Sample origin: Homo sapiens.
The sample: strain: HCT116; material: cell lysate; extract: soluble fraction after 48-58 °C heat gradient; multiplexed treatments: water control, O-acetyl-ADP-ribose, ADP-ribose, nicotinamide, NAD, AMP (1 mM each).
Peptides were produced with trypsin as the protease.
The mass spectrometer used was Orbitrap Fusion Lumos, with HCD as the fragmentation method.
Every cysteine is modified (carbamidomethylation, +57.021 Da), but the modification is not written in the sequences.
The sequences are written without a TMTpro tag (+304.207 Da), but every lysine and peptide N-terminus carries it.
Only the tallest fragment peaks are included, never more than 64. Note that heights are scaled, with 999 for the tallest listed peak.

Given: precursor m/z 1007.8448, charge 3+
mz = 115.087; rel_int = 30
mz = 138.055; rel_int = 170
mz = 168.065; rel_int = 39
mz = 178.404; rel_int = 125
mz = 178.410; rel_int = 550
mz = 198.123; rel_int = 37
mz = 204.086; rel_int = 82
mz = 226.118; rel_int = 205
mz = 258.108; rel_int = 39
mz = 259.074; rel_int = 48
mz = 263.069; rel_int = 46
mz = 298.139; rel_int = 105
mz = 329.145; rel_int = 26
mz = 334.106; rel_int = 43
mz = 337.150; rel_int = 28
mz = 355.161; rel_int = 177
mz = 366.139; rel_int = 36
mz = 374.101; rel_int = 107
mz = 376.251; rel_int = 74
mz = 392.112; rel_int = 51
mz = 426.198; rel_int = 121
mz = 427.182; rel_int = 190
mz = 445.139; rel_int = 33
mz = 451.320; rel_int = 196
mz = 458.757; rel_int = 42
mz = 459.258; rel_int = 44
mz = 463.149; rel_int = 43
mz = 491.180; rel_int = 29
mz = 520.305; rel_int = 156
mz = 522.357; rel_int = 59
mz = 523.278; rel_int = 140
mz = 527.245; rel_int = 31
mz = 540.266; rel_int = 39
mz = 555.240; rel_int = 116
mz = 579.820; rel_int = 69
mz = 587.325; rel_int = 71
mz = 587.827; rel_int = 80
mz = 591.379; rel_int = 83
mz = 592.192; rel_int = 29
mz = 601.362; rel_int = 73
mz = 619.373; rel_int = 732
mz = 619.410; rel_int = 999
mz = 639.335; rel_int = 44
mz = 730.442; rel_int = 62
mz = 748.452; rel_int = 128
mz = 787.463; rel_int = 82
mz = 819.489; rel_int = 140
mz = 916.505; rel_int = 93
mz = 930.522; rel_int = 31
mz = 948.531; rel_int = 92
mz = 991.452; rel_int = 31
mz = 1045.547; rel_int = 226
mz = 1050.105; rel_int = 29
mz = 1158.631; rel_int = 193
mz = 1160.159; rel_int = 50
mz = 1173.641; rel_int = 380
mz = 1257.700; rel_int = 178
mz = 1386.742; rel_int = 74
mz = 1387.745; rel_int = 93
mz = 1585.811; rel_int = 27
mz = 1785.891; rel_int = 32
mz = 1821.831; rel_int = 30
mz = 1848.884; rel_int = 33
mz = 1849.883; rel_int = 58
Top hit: AGSVPAEELVEM(ox)DAEPQEAEPAK
Assignment confidence: 0.99
Next best: nothing close
Modified residues: oxidation on M12
Molecular formula: C117[13C]14H211N27[15N]4O47S
Monoisotopic mass: 3020.5145 Da
Precursor error: -0.7 ppm
Intensity explained: 78%
Backbone bonds with an ion: 16 of 22
Source protein: A-kinase anchor protein 12 (AKAP12, Q02952)
Residues: 439-461
Organism: Homo sapiens
Precursor neutral mass: 3020.513 Da
Peak assignments: internal PQ-CO (198.123) | internal PQ (226.118) | internal QE (258.108) | internal M(ox)D (263.069) | internal PAE (298.139) | internal QEA (329.145) | internal M(ox)DA (334.106) | internal EPQ-H2O (337.150) | internal EPQ (355.161) | internal EM(ox)D-H2O (374.101) | b1 (376.251) | internal EM(ox)D (392.112) | internal AEPQ (426.198) | internal PAEE (427.182) | y1 (451.320) | internal EM(ox)DA (463.149) | internal VEM(ox)D (491.180) | b3 (520.305) | y2 (522.357) | internal PAEEL (540.266) | internal PQEAE (555.240) | y8^2 (587.325) | y8^2+i (587.827) | a4 (591.379) | b4-H2O (601.362) | b4 (619.373) | y3 (619.410) | internal PAEELV (639.335) | y4-H2O (730.442) | y4 (748.452) | b6 (787.463) | y5 (819.489) | b7 (916.505) | y6-H2O (930.522) | y6 (948.531) | b8 (1045.547) | b9 (1158.631) | y8 (1173.641) | b10 (1257.700) | b11 (1386.742) | b11+i (1387.745) | b15 (1848.884) | b15+i (1849.883)